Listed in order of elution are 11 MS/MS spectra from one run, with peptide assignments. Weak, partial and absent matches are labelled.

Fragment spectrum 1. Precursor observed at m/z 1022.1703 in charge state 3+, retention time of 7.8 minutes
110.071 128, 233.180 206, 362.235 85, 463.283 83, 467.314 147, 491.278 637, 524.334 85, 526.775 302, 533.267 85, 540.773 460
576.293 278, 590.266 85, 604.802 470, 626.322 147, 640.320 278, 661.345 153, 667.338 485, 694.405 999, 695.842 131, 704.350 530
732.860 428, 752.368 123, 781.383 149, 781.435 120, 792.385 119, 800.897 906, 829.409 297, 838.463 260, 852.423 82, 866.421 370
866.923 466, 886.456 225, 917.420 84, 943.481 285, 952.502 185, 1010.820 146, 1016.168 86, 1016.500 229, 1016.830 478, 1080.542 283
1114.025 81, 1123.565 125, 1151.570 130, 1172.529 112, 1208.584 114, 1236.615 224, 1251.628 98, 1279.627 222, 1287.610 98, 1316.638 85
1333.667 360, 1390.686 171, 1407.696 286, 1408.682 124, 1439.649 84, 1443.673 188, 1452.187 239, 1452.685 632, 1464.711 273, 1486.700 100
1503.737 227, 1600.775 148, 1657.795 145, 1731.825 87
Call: [TMTpro]-GEP[Oxidation]GPQGHAGAQGPP[Oxidation]GP[Oxidation]P[Oxidation]GNNGSP[Oxidation]GGK[TMTpro]
Reliability: likely
Not ruled out: none close
Ion assignments:
110.071 128 imm. H, 233.180 206 ?, 362.235 85 b1, 463.283 83 a2, 467.314 147 ?, 491.278 637 b2, 524.334 85 ?, 526.775 302 ?, 533.267 85 ?, 540.773 460 b8²⁺
576.293 278 b9²⁺, 590.266 85 P[Oxidation]GPQGH internal, 604.802 470 b10²⁺, 626.322 147 ?, 640.320 278 b11²⁺, 661.345 153 b4, 667.338 485 y11²⁺, 694.405 999 ?, 695.842 131 y12²⁺, 704.350 530 b12²⁺
732.860 428 b13²⁺, 752.368 123 y13²⁺, 781.383 149 b14²⁺, 781.435 120 ?, 792.385 119 y14-NH3²⁺, 800.897 906 y14²⁺, 829.409 297 y15²⁺, 838.463 260 ?, 852.423 82 ?, 866.421 370 b16²⁺
866.923 466 b16²⁺ M+1, 886.456 225 b6, 917.420 84 ?, 943.481 285 b7, 952.502 185 ?, 1010.820 146 ?, 1016.168 86 precursor-H2O³⁺, 1016.500 229 precursor-NH3³⁺, 1016.830 478 precursor-NH3³⁺ M+1, 1080.542 283 b8
1114.025 81 ?, 1123.565 125 ?, 1151.570 130 b9, 1172.529 112 ?, 1208.584 114 b10, 1236.615 224 ?, 1251.628 98 ?, 1279.627 222 b11, 1287.610 98 y25²⁺, 1316.638 85 y11-NH3
1333.667 360 y11, 1390.686 171 y12, 1407.696 286 b12, 1408.682 124 ?, 1439.649 84 ?, 1443.673 188 ?, 1452.187 239 ?, 1452.685 632 ?, 1464.711 273 b13, 1486.700 100 y13-NH3
1503.737 227 y13, 1600.775 148 y14, 1657.795 145 y15, 1731.825 87 b16

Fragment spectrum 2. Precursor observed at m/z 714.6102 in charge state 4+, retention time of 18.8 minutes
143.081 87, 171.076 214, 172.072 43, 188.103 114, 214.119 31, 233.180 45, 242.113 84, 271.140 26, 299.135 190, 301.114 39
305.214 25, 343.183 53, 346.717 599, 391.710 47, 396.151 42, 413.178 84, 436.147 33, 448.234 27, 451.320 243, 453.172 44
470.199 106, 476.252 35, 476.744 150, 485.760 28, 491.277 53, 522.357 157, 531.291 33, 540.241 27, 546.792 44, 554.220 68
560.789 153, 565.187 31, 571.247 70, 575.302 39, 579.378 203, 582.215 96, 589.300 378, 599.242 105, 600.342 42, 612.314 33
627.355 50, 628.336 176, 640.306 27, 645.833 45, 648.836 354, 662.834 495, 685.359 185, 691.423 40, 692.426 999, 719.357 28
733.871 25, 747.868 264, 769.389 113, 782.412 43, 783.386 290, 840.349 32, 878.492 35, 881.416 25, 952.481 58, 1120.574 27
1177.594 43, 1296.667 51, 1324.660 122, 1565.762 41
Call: [TMTpro]-GEHGPP[Oxidation]GPAGFP[Oxidation]GAP[Oxidation]GQNGEP[Oxidation]GAK[TMTpro]
Reliability: likely
Not ruled out: none close
Ion assignments:
143.081 87 P[Oxidation]G-CO internal, 171.076 214 P[Oxidation]G internal, 172.072 43 NG internal, 188.103 114 ?, 214.119 31 ?, 233.180 45 ?, 242.113 84 P[Oxidation]GA internal, 271.140 26 ?, 299.135 190 P[Oxidation]GQ internal, 301.114 39 NGE internal
305.214 25 whole tag, 343.183 53 b4²⁺, 346.717 599 y4²⁺, 391.710 47 b5²⁺, 396.151 42 ?, 413.178 84 P[Oxidation]GQN internal, 436.147 33 ?, 448.234 27 b6²⁺, 451.320 243 y1, 453.172 44 ?
470.199 106 P[Oxidation]GQNG internal, 476.252 35 ?, 476.744 150 b7²⁺, 485.760 28 ?, 491.277 53 b2, 522.357 157 y2, 531.291 33 ?, 540.241 27 P[Oxidation]GAP[Oxidation]GQ internal, 546.792 44 ?, 554.220 68 ?
560.789 153 b9²⁺, 565.187 31 ?, 571.247 70 ?, 575.302 39 ?, 579.378 203 y3, 582.215 96 ?, 589.300 378 b10²⁺, 599.242 105 P[Oxidation]GQNGE internal, 600.342 42 a3, 612.314 33 ?
627.355 50 ?, 628.336 176 b3, 640.306 27 ?, 645.833 45 y10²⁺, 648.836 354 ?, 662.834 495 b11²⁺, 685.359 185 b4, 691.423 40 ?, 692.426 999 y4, 719.357 28 b12²⁺
733.871 25 ?, 747.868 264 b13²⁺, 769.389 113 ?, 782.412 43 b5, 783.386 290 b14²⁺, 840.349 32 ?, 878.492 35 y6, 881.416 25 ?, 952.481 58 b7, 1120.574 27 b9
1177.594 43 b10, 1296.667 51 a11, 1324.660 122 b11, 1565.762 41 b14

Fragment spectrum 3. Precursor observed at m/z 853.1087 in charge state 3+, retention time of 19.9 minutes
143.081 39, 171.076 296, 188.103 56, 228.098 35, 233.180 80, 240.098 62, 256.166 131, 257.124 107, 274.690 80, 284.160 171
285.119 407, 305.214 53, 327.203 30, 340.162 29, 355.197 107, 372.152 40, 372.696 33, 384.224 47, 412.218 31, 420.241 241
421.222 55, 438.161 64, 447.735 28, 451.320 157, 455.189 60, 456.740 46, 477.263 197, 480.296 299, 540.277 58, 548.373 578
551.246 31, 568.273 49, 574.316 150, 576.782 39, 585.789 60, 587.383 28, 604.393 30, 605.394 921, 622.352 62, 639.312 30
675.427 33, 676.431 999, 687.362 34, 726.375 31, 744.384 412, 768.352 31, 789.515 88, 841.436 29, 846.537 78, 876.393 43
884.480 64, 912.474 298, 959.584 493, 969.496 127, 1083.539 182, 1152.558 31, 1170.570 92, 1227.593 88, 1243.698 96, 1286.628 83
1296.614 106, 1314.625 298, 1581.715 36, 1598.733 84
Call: [TMTpro]-DGPP[Oxidation]GPAGNSGSP[Oxidation]GNP[Oxidation]GIAGPK[TMTpro]
Reliability: likely
Not ruled out: none close
Ion assignments:
143.081 39 P[Oxidation]G-CO internal, 171.076 296 P[Oxidation]G internal, 188.103 56 ?, 228.098 35 NP[Oxidation] internal, 233.180 80 ?, 240.098 62 ?, 256.166 131 ?, 257.124 107 ?, 274.690 80 y2²⁺, 284.160 171 P[Oxidation]GI internal
285.119 407 P[Oxidation]GN internal, 305.214 53 whole tag, 327.203 30 ?, 340.162 29 PAGN internal, 355.197 107 P[Oxidation]GIA internal, 372.152 40 SP[Oxidation]GN internal, 372.696 33 ?, 384.224 47 ?, 412.218 31 P[Oxidation]GIAG internal, 420.241 241 b1
421.222 55 ?, 438.161 64 ?, 447.735 28 ?, 451.320 157 y1, 455.189 60 P[Oxidation]GNP[Oxidation]G internal, 456.740 46 ?, 477.263 197 b2, 480.296 299 y7²⁺, 540.277 58 ?, 548.373 578 y2
551.246 31 ?, 568.273 49 P[Oxidation]GNP[Oxidation]GI internal, 574.316 150 b3, 576.782 39 ?, 585.789 60 ?, 587.383 28 y3-H2O, 604.393 30 ?, 605.394 921 y3, 622.352 62 y10²⁺, 639.312 30 ?
675.427 33 ?, 676.431 999 y4, 687.362 34 b4, 726.375 31 b5-H2O, 744.384 412 b5, 768.352 31 ?, 789.515 88 y5, 841.436 29 b6, 846.537 78 y6, 876.393 43 ?
884.480 64 a7, 912.474 298 b7, 959.584 493 y7, 969.496 127 b8, 1083.539 182 b9, 1152.558 31 b10-H2O, 1170.570 92 b10, 1227.593 88 b11, 1243.698 96 y10, 1286.628 83 a12
1296.614 106 b12-H2O, 1314.625 298 b12, 1581.715 36 b15-NH3, 1598.733 84 b15

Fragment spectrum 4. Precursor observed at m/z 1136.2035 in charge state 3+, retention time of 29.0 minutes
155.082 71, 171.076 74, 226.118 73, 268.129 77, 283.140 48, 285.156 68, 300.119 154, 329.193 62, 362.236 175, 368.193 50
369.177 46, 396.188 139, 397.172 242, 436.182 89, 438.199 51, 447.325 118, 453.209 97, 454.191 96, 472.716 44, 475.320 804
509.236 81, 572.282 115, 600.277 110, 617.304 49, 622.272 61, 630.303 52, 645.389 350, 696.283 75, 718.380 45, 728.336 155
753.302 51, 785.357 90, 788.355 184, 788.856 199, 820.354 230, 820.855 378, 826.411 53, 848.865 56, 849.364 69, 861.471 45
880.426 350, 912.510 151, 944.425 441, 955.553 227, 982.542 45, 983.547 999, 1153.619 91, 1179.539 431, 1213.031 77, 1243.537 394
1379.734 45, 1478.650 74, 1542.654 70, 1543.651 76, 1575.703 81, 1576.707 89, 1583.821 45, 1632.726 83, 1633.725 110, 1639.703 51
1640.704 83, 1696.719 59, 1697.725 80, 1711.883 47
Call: [TMTpro]-GLP[Oxidation]GPP[Oxidation]GAP[Oxidation]GPQGFQGPP[Oxidation]GEP[Oxidation]GEP[Oxidation]GGSGPM[Oxidation]GPR
Reliability: long shot
Not ruled out: [TMTpro]-GLP[Oxidation]GPP[Oxidation]GAP[Oxidation]GPQGFQGPP[Oxidation]GEP[Oxidation]GEP[Oxidation]GGSGP[Oxidation]MGPR (long shot)
The site of the modification is ambiguous.
Ion assignments (top candidate):
155.082 71 GP internal, 171.076 74 P[Oxidation]G internal, 226.118 73 PQ internal, 268.129 77 P[Oxidation]GP internal, 283.140 48 GPQ internal, 285.156 68 ?, 300.119 154 P[Oxidation]GE internal, 329.193 62 y3, 362.236 175 b1, 368.193 50 ?
369.177 46 ?, 396.188 139 P[Oxidation]GPQ internal, 397.172 242 PP[Oxidation]GE internal, 436.182 89 ?, 438.199 51 P[Oxidation]GPP[Oxidation]G internal, 447.325 118 a2, 453.209 97 P[Oxidation]GPQG internal, 454.191 96 ?, 472.716 44 y10²⁺, 475.320 804 b2
509.236 81 P[Oxidation]GPP[Oxidation]GA internal, 572.282 115 ?, 600.277 110 P[Oxidation]GPQGF internal, 617.304 49 ?, 622.272 61 y13²⁺, 630.303 52 y6, 645.389 350 b4, 696.283 75 ?, 718.380 45 ?, 728.336 155 ?
753.302 51 ?, 785.357 90 ?, 788.355 184 y17-CH4SO²⁺, 788.856 199 y17-CH4SO²⁺ M+1, 820.354 230 y17²⁺, 820.855 378 y17²⁺ M+1, 826.411 53 ?, 848.865 56 y18²⁺, 849.364 69 y18²⁺ M+1, 861.471 45 ?
880.426 350 y10-CH4SO, 912.510 151 b7, 944.425 441 y10, 955.553 227 a8, 982.542 45 ?, 983.547 999 b8, 1153.619 91 b10, 1179.539 431 y13-CH4SO, 1213.031 77 ?, 1243.537 394 y13
1379.734 45 ?, 1478.650 74 y16-CH4SO, 1542.654 70 y16, 1543.651 76 y16 M+1, 1575.703 81 y17-CH4SO, 1576.707 89 y17-CH4SO M+1, 1583.821 45 ?, 1632.726 83 y18-CH4SO, 1633.725 110 y18-CH4SO M+1, 1639.703 51 y17
1640.704 83 y17 M+1, 1696.719 59 y18, 1697.725 80 y18 M+1, 1711.883 47 ?

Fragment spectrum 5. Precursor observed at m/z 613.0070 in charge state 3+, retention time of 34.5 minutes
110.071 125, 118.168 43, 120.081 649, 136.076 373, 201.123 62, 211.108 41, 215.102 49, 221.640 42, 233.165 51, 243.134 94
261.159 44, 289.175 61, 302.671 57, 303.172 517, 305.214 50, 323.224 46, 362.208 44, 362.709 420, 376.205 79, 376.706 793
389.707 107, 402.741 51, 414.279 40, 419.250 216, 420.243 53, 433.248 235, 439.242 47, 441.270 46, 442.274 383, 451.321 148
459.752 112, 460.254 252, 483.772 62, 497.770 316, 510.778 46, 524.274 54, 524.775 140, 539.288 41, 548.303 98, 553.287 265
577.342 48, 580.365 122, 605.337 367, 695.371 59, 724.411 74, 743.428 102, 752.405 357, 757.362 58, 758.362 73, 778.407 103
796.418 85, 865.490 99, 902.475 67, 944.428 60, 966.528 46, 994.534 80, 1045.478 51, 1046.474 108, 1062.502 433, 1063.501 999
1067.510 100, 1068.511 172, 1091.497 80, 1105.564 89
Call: [TMTpro]-N[Deamidated]QFTVAQYEK[TMTpro]
Reliability: likely
Not ruled out: [TMTpro]-NQ[Deamidated]FTVAQYEK[TMTpro] (long shot)
The site of the modification is ambiguous.
Ion assignments (top candidate):
110.071 125 ?, 118.168 43 ?, 120.081 649 imm. F, 136.076 373 imm. Y, 201.123 62 ?, 211.108 41 ?, 215.102 49 ?, 221.640 42 ?, 233.165 51 ?, 243.134 94 ?
261.159 44 ?, 289.175 61 ?, 302.671 57 ?, 303.172 517 ?, 305.214 50 whole tag, 323.224 46 ?, 362.208 44 ?, 362.709 420 ?, 376.205 79 ?, 376.706 793 ?
389.707 107 ?, 402.741 51 ?, 414.279 40 ?, 419.250 216 ?, 420.243 53 b1, 433.248 235 ?, 439.242 47 ?, 441.270 46 ?, 442.274 383 ?, 451.321 148 y1
459.752 112 ?, 460.254 252 ?, 483.772 62 ?, 497.770 316 ?, 510.778 46 ?, 524.274 54 ?, 524.775 140 ?, 539.288 41 ?, 548.303 98 b2, 553.287 265 ?
577.342 48 ?, 580.365 122 y2, 605.337 367 ?, 695.371 59 b3, 724.411 74 ?, 743.428 102 y3, 752.405 357 ?, 757.362 58 ?, 758.362 73 ?, 778.407 103 b4-H2O
796.418 85 b4, 865.490 99 ?, 902.475 67 ?, 944.428 60 ?, 966.528 46 b6, 994.534 80 ?, 1045.478 51 ?, 1046.474 108 ?, 1062.502 433 ?, 1063.501 999 ?
1067.510 100 ?, 1068.511 172 ?, 1091.497 80 ?, 1105.564 89 ?

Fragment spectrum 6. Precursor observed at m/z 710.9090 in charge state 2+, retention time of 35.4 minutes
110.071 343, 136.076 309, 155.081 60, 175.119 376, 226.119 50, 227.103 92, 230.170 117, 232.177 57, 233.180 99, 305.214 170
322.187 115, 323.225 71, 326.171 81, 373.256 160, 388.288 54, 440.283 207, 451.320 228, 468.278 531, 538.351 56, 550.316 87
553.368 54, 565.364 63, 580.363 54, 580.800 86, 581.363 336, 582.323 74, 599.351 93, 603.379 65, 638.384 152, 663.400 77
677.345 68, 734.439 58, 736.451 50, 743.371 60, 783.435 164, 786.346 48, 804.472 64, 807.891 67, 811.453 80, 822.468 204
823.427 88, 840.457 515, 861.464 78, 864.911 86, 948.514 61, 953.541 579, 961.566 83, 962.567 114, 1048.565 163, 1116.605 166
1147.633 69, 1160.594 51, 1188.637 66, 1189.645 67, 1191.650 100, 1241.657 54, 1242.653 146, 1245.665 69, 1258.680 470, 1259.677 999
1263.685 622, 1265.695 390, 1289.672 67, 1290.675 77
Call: not identified

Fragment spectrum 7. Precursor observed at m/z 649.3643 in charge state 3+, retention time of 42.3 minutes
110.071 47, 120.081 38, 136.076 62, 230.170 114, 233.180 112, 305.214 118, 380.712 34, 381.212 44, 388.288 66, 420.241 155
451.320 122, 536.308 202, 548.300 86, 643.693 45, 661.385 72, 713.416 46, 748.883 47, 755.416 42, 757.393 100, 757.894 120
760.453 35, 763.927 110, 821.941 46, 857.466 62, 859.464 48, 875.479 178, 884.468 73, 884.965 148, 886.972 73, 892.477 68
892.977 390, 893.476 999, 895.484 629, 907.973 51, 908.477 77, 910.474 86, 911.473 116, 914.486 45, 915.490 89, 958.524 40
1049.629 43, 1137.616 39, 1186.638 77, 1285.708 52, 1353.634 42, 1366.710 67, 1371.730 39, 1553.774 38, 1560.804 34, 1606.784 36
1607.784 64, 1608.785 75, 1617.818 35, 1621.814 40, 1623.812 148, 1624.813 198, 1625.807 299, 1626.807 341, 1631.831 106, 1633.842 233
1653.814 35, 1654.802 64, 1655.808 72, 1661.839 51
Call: unassigned

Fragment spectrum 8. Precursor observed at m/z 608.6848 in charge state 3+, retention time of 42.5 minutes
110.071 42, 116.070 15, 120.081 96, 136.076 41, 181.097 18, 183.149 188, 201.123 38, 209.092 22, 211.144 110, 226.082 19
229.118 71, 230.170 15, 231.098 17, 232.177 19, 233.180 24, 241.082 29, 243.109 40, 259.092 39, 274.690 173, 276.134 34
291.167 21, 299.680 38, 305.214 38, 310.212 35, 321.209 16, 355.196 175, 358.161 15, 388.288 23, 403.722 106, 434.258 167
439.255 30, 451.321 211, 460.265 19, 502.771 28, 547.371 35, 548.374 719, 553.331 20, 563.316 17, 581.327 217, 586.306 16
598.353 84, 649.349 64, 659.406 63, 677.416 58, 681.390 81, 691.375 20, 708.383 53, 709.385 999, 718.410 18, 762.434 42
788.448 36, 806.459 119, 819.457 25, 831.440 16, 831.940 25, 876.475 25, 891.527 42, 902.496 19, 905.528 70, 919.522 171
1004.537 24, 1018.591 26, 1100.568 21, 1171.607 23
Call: [TMTpro]-EFQPLVEEPK[TMTpro]
Reliability: near certain
Not ruled out: none close
Ion assignments:
110.071 42 ?, 116.070 15 ?, 120.081 96 imm. F, 136.076 41 ?, 181.097 18 ?, 183.149 188 PL-CO internal, 201.123 38 VE-CO internal, 209.092 22 ?, 211.144 110 PL internal, 226.082 19 ?
229.118 71 VE internal, 230.170 15 ?, 231.098 17 EE-CO internal, 232.177 19 ?, 233.180 24 ?, 241.082 29 EE-H2O internal, 243.109 40 ?, 259.092 39 EE internal, 274.690 173 y2²⁺, 276.134 34 FQ internal
291.167 21 ?, 299.680 38 ?, 305.214 38 whole tag, 310.212 35 PLV internal, 321.209 16 ?, 355.196 175 ?, 358.161 15 VEE internal, 388.288 23 ?, 403.722 106 ?, 434.258 167 b1
439.255 30 PLVE internal, 451.321 211 y1, 460.265 19 ?, 502.771 28 ?, 547.371 35 ?, 548.374 719 y2, 553.331 20 a2, 563.316 17 b2-H2O, 581.327 217 b2, 586.306 16 ?
598.353 84 ?, 649.349 64 ?, 659.406 63 y3-H2O, 677.416 58 y3, 681.390 81 a3, 691.375 20 b3-H2O, 708.383 53 ?, 709.385 999 b3, 718.410 18 ?, 762.434 42 ?
788.448 36 y4-H2O, 806.459 119 y4, 819.457 25 ?, 831.440 16 ?, 831.940 25 ?, 876.475 25 ?, 891.527 42 a5, 902.496 19 b5-NH3, 905.528 70 y5, 919.522 171 b5
1004.537 24 ?, 1018.591 26 b6, 1100.568 21 ?, 1171.607 23 ?

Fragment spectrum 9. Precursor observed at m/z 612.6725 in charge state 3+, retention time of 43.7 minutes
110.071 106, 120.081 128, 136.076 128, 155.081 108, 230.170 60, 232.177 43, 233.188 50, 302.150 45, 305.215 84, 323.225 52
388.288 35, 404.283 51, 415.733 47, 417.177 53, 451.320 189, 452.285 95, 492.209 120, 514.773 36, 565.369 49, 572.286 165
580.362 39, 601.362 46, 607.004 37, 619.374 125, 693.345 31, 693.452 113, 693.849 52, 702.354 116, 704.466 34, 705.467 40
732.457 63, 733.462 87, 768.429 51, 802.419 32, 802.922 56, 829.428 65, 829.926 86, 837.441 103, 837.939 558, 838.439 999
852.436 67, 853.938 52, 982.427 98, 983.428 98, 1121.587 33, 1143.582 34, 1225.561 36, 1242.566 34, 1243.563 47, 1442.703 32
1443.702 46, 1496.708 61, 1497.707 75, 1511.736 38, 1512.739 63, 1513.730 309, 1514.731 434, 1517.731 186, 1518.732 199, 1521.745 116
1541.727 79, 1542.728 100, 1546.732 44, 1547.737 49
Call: [TMTpro]-FIQSPEDLEK[TMTpro] plus a sodium ion in place of a proton (+21.982 Da), site not determined
Reliability: toss-up
Not ruled out: none close
Ion assignments:
110.071 106 ?, 120.081 128 imm. F, 136.076 128 ?, 155.081 108 ?, 230.170 60 ?, 232.177 43 ?, 233.188 50 ?, 302.150 45 ?, 305.215 84 whole tag, 323.225 52 ?
388.288 35 ?, 404.283 51 ?, 415.733 47 ?, 417.177 53 ?, 451.320 189 y1, 452.285 95 b1, 492.209 120 ?, 514.773 36 ?, 565.369 49 b2, 572.286 165 y7²⁺
580.362 39 y2, 601.362 46 ?, 607.004 37 precursor-NH3³⁺, 619.374 125 ?, 693.345 31 ?, 693.452 113 y3, 693.849 52 ?, 702.354 116 ?, 704.466 34 ?, 705.467 40 ?
732.457 63 ?, 733.462 87 ?, 768.429 51 ?, 802.419 32 ?, 802.922 56 ?, 829.428 65 ?, 829.926 86 ?, 837.441 103 ?, 837.939 558 ?, 838.439 999 ?
852.436 67 ?, 853.938 52 ?, 982.427 98 ?, 983.428 98 ?, 1121.587 33 ?, 1143.582 34 b7, 1225.561 36 ?, 1242.566 34 ?, 1243.563 47 ?, 1442.703 32 ?
1443.702 46 ?, 1496.708 61 ?, 1497.707 75 ?, 1511.736 38 ?, 1512.739 63 ?, 1513.730 309 ?, 1514.731 434 ?, 1517.731 186 ?, 1518.732 199 ?, 1521.745 116 ?
1541.727 79 ?, 1542.728 100 ?, 1546.732 44 ?, 1547.737 49 ?

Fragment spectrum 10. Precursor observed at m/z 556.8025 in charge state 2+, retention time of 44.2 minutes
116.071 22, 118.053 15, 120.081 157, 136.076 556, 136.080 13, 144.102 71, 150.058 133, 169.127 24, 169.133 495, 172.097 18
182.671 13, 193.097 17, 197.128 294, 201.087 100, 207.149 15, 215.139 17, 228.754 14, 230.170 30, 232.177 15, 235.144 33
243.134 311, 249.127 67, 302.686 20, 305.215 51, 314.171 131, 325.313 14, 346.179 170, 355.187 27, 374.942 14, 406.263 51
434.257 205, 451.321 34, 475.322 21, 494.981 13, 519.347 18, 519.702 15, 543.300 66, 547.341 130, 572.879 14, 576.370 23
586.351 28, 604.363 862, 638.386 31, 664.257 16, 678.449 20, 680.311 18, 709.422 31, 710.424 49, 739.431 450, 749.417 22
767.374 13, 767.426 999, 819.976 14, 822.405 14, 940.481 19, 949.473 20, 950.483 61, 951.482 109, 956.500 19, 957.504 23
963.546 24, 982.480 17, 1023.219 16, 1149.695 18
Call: [TMTpro]-EIGYPVM
Reliability: near certain
Not ruled out: none close
Ion assignments:
116.071 22 ?, 118.053 15 ?, 120.081 157 ?, 136.076 556 imm. Y, 136.080 13 ?, 144.102 71 ?, 150.058 133 y1, 169.127 24 ?, 169.133 495 PV-CO internal, 172.097 18 ?
182.671 13 ?, 193.097 17 ?, 197.128 294 PV internal, 201.087 100 ?, 207.149 15 ?, 215.139 17 ?, 228.754 14 ?, 230.170 30 ?, 232.177 15 ?, 235.144 33 ?
243.134 311 ?, 249.127 67 y2, 302.686 20 ?, 305.215 51 whole tag, 314.171 131 ?, 325.313 14 ?, 346.179 170 y3, 355.187 27 ?, 374.942 14 ?, 406.263 51 a1
434.257 205 b1, 451.321 34 ?, 475.322 21 ?, 494.981 13 ?, 519.347 18 a2, 519.702 15 ?, 543.300 66 ?, 547.341 130 b2, 572.879 14 ?, 576.370 23 a3
586.351 28 b3-H2O, 604.363 862 b3, 638.386 31 ?, 664.257 16 ?, 678.449 20 ?, 680.311 18 ?, 709.422 31 ?, 710.424 49 ?, 739.431 450 a4, 749.417 22 b4-H2O
767.374 13 ?, 767.426 999 b4, 819.976 14 ?, 822.405 14 ?, 940.481 19 ?, 949.473 20 ?, 950.483 61 ?, 951.482 109 ?, 956.500 19 ?, 957.504 23 ?
963.546 24 b6, 982.480 17 ?, 1023.219 16 ?, 1149.695 18 ?

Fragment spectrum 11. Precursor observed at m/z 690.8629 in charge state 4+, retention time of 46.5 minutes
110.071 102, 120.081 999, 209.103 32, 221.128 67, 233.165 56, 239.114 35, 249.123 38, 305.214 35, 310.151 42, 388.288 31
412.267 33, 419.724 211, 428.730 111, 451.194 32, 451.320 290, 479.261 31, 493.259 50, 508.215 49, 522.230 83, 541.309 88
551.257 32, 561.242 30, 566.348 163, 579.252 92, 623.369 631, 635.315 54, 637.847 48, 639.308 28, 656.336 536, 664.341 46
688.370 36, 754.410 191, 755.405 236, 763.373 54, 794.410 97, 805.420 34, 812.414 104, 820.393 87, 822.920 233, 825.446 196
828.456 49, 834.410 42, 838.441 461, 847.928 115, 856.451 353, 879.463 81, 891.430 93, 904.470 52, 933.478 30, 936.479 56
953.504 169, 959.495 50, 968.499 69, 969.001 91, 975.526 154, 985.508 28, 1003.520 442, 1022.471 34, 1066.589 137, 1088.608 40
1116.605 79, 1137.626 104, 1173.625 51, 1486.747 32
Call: RLAAEDVTFIGPDTHAIQAMGDK[TMTpro]
Reliability: near certain
Not ruled out: none close
Ion assignments:
110.071 102 imm. H, 120.081 999 imm. F, 209.103 32 HA internal, 221.128 67 TF-CO internal, 233.165 56 ?, 239.114 35 TH internal, 249.123 38 TF internal, 305.214 35 whole tag, 310.151 42 THA internal, 388.288 31 ?
412.267 33 b4, 419.724 211 b8-H2O²⁺, 428.730 111 b8²⁺, 451.194 32 PDTH internal, 451.320 290 y1, 479.261 31 ?, 493.259 50 b9-H2O²⁺, 508.215 49 ?, 522.230 83 PDTHA internal, 541.309 88 b5
551.257 32 ?, 561.242 30 ?, 566.348 163 y2, 579.252 92 ?, 623.369 631 y3, 635.315 54 PDTHAI internal, 637.847 48 y9²⁺, 639.308 28 b6-NH3, 656.336 536 b6, 664.341 46 ?
688.370 36 y10²⁺, 754.410 191 y4, 755.405 236 b7, 763.373 54 ?, 794.410 97 y12²⁺, 805.420 34 ?, 812.414 104 b15²⁺, 820.393 87 ?, 822.920 233 y13²⁺, 825.446 196 y5
828.456 49 a8, 834.410 42 ?, 838.441 461 b8-H2O, 847.928 115 b16²⁺, 856.451 353 b8, 879.463 81 y14²⁺, 891.430 93 ?, 904.470 52 b17²⁺, 933.478 30 ?, 936.479 56 y6-NH3
953.504 169 y6, 959.495 50 b18-H2O²⁺, 968.499 69 b18²⁺, 969.001 91 b18²⁺ M+1, 975.526 154 a9, 985.508 28 b9-H2O, 1003.520 442 b9, 1022.471 34 ?, 1066.589 137 y7, 1088.608 40 a10
1116.605 79 b10, 1137.626 104 y8, 1173.625 51 b11, 1486.747 32 b14

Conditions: Sample species: Mus musculus. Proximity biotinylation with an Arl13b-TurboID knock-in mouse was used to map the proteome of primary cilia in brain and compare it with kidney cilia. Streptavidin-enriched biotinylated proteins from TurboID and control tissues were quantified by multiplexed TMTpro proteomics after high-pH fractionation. Experimental condition: extract: streptavidin-enriched biotinylated proteins; fraction: fraction 4. The digestion used trypsin. Ion dissociation was performed by HCD.